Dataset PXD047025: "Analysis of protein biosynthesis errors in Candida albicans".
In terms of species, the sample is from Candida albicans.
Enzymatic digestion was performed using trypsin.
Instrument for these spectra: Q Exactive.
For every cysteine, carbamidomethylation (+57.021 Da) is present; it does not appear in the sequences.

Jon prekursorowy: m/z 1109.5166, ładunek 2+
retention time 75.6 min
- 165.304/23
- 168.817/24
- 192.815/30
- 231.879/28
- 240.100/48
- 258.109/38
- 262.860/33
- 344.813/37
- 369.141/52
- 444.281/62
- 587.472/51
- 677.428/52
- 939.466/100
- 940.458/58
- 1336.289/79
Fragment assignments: 240.100 = b(2)-H2O; 258.109 = b(2); 369.141 = b(3)-H2O; 444.281 = y(4); 939.466 = y(8)
Peptide call: EQESSVEDYLVYSMNPISK, 0.60